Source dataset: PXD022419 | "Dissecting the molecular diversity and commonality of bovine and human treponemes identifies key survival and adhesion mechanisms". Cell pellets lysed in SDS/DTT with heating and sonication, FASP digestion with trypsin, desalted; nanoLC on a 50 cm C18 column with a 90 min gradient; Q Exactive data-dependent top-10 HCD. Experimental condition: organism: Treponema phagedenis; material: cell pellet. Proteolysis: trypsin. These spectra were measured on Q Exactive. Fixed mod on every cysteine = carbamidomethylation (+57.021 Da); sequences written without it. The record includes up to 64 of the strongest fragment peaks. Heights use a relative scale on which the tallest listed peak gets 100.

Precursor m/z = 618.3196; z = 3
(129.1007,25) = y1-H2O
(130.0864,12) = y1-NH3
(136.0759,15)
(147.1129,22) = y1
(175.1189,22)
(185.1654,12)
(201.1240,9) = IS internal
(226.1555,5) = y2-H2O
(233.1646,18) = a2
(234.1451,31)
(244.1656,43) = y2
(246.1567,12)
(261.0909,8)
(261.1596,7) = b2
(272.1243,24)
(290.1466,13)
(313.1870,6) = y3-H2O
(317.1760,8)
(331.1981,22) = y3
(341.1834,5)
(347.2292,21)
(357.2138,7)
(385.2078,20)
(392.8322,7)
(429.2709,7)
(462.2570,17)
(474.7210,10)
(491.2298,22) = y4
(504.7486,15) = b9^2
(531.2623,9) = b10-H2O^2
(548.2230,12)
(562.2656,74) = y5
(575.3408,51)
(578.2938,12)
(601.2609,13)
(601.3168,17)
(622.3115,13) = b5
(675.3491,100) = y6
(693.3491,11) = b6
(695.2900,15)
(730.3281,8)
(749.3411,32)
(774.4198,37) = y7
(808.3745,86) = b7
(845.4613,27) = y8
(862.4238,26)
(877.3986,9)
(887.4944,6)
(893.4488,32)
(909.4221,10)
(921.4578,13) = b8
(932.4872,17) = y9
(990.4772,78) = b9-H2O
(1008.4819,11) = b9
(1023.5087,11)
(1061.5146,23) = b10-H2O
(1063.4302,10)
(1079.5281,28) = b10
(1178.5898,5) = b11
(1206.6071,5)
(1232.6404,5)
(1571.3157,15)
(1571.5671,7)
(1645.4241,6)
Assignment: IFSHHADISAVIACSPK
Reliability: almost certain, 99%
PTMs: only the fixed ones
Calculated monoisotopic mass: 1851.9302 Da
Mass error: +3.7 ppm
Explained intensity: 58%
Backbone bonds with an ion: 13 of 16
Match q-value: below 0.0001
Residues the ladder does not order: I1-F2, S3-H5